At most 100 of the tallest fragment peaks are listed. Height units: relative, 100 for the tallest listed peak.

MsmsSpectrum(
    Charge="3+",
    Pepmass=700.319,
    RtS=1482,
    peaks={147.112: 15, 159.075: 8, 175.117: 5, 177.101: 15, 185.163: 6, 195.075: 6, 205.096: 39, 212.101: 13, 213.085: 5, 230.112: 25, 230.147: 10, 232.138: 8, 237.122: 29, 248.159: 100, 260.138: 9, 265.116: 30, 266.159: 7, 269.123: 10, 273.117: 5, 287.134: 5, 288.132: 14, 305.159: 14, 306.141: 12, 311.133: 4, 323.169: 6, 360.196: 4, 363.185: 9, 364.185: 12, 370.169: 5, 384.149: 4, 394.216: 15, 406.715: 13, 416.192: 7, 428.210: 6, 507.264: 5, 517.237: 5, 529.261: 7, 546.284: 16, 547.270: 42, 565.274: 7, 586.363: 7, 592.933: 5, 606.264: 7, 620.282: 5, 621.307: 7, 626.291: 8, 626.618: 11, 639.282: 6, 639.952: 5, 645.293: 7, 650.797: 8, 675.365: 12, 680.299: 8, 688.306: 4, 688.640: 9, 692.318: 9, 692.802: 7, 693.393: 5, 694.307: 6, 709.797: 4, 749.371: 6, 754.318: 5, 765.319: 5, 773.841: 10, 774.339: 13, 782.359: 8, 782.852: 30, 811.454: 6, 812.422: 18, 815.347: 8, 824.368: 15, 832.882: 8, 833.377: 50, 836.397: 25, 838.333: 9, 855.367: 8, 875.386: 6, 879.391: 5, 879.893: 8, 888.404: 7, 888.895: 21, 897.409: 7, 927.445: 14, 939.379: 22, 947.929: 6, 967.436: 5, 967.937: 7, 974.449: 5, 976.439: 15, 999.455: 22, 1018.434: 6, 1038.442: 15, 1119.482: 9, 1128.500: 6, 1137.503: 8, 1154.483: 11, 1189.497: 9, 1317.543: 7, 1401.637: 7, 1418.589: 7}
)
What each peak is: y1 +K (147.11); y2 +T (248.16); y3 +N[Deamidated] (363.19); y5 +PS (547.27); y6 +K (675.37); y7 +H (812.42); y7++ (406.72); y8 +D (927.45); y11++ +C[Carbamidomethyl]NV (650.80); y12 +T (1401.64); y13++ +Y (782.85); y14++ +T (833.38); y15++ +Q (897.41); y16++ +T (947.93); y17++ +G (976.44); b2 +FG (205.10); b3 +T (306.14); y2-H2O (230.15); y5-H2O (529.26); y12-H2O++ (692.32); y12-NH3++ (692.80); y13-H2O++ (773.84); y13-NH3++ (774.34); y14-H2O++ (824.37); y15-H2O++ (888.40); y15-NH3++ (888.90); y17-H2O++ (967.44); b3-H2O (288.13); b4-H2O (416.19); b5-H2O (517.24); b6-H2O (680.30); b10-H2O (1154.48); a2 (177.10); precursor-H2O+++ (694.31); internal GT (159.08); internal TQ-H2O (212.10); internal TQ (230.11); internal TY-CO (237.12); internal TY (265.12); internal HK (266.16); internal GTQ-H2O (269.12); internal GTQ (287.13); internal KPSN[Deamidated] (428.21); y17-H2O++ iso1 (967.94)
Leading candidate: FGTQTYTC[Carbamidomethyl]NVDHKPSN[Deamidated]TK
Reliability: 99%
Mods: carbamidomethylation on C8 and deamidation on N16
Chemical formula: C89H135N25O32S
Share of listed intensity explained: 61%
Cleavages seen: 14 of 17
From protein: Immunoglobulin heavy constant gamma 2 (IGHG2, P01859)
Residues: 76-93
Taxon: Homo sapiens
Stretches of unproven order: C8-V10, P14-S15

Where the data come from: The sample under study is from Homo sapiens. Sample details: material: serum antibodies; clinical group: pemphigus; extract: desmoglein affinity-purified (bound) fraction; method: LC-MS/MS, Q Exactive Plus. The data were collected using HCD fragmentation.